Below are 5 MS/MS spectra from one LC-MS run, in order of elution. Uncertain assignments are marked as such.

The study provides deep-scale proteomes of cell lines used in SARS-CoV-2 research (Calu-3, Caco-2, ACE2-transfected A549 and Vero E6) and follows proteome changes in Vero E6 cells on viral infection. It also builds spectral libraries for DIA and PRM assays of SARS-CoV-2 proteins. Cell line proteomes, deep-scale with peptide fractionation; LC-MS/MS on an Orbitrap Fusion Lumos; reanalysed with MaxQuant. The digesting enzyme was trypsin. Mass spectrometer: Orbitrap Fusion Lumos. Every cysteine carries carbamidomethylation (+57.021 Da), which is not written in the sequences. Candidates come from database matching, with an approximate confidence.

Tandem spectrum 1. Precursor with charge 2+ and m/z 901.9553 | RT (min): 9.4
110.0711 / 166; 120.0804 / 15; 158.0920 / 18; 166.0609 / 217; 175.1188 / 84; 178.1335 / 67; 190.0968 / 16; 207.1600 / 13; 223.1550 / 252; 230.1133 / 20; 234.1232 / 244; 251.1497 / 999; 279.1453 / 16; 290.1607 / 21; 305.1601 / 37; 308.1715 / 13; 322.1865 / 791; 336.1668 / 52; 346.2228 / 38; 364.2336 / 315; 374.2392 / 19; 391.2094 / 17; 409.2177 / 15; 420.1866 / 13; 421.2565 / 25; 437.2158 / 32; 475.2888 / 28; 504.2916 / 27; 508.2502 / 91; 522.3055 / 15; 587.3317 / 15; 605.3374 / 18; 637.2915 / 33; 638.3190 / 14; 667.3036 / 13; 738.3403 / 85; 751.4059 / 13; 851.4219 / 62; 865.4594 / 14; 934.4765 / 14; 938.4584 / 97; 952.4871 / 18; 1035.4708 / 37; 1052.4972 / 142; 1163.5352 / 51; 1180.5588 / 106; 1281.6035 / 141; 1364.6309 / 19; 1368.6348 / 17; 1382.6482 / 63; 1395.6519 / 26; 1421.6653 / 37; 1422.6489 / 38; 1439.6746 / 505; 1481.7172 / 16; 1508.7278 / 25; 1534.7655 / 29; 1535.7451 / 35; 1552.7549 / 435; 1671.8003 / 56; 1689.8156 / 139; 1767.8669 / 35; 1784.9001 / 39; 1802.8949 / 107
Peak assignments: b2 = 251.1497 | y2 = 322.1865 | y13 = 1439.6746 | y14 = 1552.7549 | b3 = 364.2336 | a2 = 223.1550 | imm(H) = 110.0711 | y9 = 1052.4972 | y11 = 1281.6035 | y15 = 1689.8156 | precursor = 1802.8949 | y10 = 1180.5588 | y8 = 938.4584 | y4 = 508.2502 | y6 = 738.3403 | y1 = 175.1188 | y12 = 1382.6482 | y7 = 851.4219 | y15-H2O = 1671.8003 | y10-NH3 = 1163.5352 | b3-H2O = 346.2228 | y13-NH3 = 1422.6489 | y9-NH3 = 1035.4708 | y13-H2O = 1421.6653 | y2-NH3 = 305.1601 | y14-NH3 = 1535.7451 | y5 = 637.2915 | y3 = 437.2158 | b5-H2O = 504.2916 | b4 = 421.2565 | internal-TQ = 230.1133 | y12-H2O = 1364.6309 | y1-NH3 = 158.0920 | b6-H2O = 605.3374 | b9 = 952.4871 | b14 = 1481.7172 | imm(F) = 120.0804 | b5 = 522.3055 | internal-HLGT = 409.2177 | b8 = 865.4594 | b9-H2O = 934.4765 | y3-NH3 = 420.1866 | internal-HLG = 308.1715 | b7 = 751.4059
Candidates, best first: {"LHLGTTQNSLTEADFR": 0.99}

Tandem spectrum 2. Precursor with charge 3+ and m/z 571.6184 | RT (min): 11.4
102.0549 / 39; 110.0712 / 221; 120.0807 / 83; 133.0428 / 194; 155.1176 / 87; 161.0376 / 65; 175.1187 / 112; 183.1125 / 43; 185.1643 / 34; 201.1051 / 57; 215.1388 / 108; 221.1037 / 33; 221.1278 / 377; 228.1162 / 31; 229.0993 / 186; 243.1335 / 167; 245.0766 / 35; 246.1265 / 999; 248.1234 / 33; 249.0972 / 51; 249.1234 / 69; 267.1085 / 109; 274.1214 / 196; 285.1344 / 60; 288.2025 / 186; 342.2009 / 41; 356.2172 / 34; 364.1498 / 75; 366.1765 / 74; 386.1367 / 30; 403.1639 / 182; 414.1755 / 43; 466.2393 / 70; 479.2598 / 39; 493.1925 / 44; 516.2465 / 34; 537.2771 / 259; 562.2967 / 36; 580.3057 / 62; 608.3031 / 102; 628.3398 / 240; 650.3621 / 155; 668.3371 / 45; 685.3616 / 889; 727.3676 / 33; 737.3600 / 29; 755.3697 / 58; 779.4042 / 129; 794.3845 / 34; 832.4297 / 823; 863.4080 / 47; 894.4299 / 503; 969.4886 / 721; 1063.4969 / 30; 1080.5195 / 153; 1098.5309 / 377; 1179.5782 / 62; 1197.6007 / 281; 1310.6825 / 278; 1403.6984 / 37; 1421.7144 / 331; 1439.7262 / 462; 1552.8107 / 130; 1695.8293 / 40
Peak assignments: a2 = 246.1265 | y6 = 685.3616 | y7 = 832.4297 | y8 = 969.4886 | y12 = 1439.7262 | y9 = 1098.5309 | y12-H2O = 1421.7144 | y10 = 1197.6007 | y11 = 1310.6825 | y5 = 628.3398 | imm(H) = 110.0712 | b2 = 274.1214 | a1 = 133.0428 | y2 = 288.2025 | b3 = 403.1639 | internal-LE = 243.1335 | y9-H2O = 1080.5195 | y13 = 1552.8107 | y1 = 175.1187 | internal-EH = 267.1085 | internal-LE-CO = 215.1388 | imm(F) = 120.0807 | internal-VEH = 366.1765 | y10-H2O = 1179.5782 | internal-HF = 285.1344 | internal-EH-H2O = 249.0972 | b7-H2O = 863.4080 | y6-NH3 = 668.3371 | internal-EHF = 414.1755 | internal-ELV = 342.2009 | internal-LVEH = 479.2598 | imm(E) = 102.0549 | b4 = 516.2465 | internal-LEL = 356.2172
Candidates, best first: {"CLELVEHFGPNELR": 0.99}
Likely co-fragmented peptide: TFDEIASGFR, charge 2, m/z 571.78; its peaks: b2 = 249.1234 | b3 = 364.1498 | y4 = 466.2393 | b4 = 493.1925 | y5 = 537.2771 | y6 = 650.3621 | y7 = 779.4042 | y8 = 894.4299

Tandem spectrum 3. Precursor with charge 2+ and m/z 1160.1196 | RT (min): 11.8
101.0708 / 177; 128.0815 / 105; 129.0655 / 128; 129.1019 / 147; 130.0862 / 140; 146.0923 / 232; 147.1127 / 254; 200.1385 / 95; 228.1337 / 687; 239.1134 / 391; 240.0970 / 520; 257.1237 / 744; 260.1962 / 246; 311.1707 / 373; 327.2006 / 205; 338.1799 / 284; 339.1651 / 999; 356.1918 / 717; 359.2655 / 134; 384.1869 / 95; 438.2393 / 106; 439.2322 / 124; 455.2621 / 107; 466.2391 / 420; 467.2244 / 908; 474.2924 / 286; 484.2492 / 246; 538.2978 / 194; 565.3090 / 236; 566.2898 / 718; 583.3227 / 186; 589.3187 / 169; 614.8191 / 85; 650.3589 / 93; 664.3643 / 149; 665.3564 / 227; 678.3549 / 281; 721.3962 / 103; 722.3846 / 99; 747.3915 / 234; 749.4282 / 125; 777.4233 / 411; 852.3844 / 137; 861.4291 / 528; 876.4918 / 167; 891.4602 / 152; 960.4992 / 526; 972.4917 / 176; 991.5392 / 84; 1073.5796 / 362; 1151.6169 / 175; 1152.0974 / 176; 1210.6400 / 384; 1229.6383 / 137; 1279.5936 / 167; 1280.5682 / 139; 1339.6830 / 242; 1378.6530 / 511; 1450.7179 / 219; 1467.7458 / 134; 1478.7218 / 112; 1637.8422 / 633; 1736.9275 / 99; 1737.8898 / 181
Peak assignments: b3-NH3 = 339.1651 | b4-NH3 = 467.2244 | b2 = 257.1237 | b5-NH3 = 566.2898 | b3 = 356.1918 | internal-QV = 228.1337 | y15 = 1637.8422 | y8 = 861.4291 | y9 = 960.4992 | b2-NH3 = 240.0970 | b4-H2O = 466.2391 | b2-H2O = 239.1134 | y11 = 1210.6400 | y10 = 1073.5796 | y4 = 474.2924 | b3-H2O = 338.1799 | y1 = 147.1127 | y2 = 260.1962 | b4 = 484.2492 | y12 = 1339.6830 | b5-H2O = 565.3090 | y7 = 747.3915 | b6-NH3 = 665.3564 | y13-NH3 = 1450.7179 | internal-VQV = 327.2006 | b5 = 583.3227 | a1 = 101.0708 | precursor-NH3++ = 1151.6169 | y5 = 589.3187 | y1-H2O = 129.1019 | y1-NH3 = 130.0862 | b11-NH3 = 1229.6383 | y13 = 1467.7458 | y3 = 359.2655 | internal-QVQV = 455.2621 | b7-H2O = 721.3962 | b7-NH3 = 722.3846 | y16 = 1736.9275 | internal-QV-CO = 200.1385 | b11-H2O++ = 614.8191
Candidates, best first: {"QQVQVVGLQEHLVNSADDVIK": 0.99}

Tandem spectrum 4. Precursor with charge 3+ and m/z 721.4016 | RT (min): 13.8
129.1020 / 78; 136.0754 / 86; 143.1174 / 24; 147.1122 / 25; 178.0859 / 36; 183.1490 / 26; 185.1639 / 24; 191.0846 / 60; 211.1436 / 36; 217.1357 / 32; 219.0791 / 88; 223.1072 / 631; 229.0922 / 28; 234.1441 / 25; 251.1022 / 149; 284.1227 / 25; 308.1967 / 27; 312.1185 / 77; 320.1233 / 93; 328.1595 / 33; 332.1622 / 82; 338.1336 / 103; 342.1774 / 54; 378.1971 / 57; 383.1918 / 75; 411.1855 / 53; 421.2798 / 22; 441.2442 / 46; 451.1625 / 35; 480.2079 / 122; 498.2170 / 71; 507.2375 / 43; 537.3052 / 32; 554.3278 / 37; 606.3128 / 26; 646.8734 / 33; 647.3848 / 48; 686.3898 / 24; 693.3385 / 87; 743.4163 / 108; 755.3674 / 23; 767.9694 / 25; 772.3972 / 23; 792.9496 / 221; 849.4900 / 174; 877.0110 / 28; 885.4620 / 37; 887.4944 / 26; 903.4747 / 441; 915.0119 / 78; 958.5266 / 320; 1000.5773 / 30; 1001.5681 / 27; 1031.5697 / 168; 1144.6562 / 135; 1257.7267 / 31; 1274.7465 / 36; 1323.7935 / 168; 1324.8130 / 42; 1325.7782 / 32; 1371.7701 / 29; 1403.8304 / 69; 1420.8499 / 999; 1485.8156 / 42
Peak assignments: y12 = 1420.8499 | y11 = 1323.7935 | b5-H2O = 480.2079 | internal-SMI = 332.1622 | y1-H2O = 129.1020 | b3 = 312.1185 | a4 = 383.1918 | b5 = 498.2170 | y12-NH3 = 1403.8304 | b4 = 411.1855 | y8 = 1000.5773 | internal-IPP = 308.1967 | y7 = 887.4944 | y1 = 147.1122 | a3 = 284.1227 | internal-IPPL = 421.2798
Candidates, best first: {"[-17.0265]-QEAVSMIPPLLLNVRPHHK": 0.90}

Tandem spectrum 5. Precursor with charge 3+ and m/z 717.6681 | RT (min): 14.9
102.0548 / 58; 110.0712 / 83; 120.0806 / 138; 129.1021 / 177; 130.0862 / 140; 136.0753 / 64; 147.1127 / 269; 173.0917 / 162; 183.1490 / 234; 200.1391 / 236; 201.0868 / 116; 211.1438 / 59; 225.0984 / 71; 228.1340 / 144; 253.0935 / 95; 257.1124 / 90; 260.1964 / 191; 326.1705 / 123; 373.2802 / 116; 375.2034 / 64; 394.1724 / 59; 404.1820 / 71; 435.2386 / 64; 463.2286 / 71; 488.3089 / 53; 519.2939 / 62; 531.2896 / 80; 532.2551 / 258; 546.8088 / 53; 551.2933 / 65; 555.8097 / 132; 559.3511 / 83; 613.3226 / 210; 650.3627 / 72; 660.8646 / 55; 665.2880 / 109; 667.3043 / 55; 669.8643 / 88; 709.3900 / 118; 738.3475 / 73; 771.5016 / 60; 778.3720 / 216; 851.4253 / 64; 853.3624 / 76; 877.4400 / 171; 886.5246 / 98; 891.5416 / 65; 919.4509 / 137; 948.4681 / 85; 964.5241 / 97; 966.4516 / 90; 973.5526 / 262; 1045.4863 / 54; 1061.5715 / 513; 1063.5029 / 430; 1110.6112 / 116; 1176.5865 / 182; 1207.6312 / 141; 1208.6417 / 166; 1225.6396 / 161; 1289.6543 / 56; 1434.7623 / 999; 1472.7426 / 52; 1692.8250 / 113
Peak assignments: y1 = 147.1127 | y1-H2O = 129.1021 | a2 = 173.0917 | y1-NH3 = 130.0862 | imm(F) = 120.0806 | b2 = 201.0868 | y14 = 1692.8250 | imm(Y) = 136.0753 | imm(E) = 102.0548 | y12 = 1472.7426
Candidates, best first: {"AEEEGYFEAFKNELEAFK": 0.60}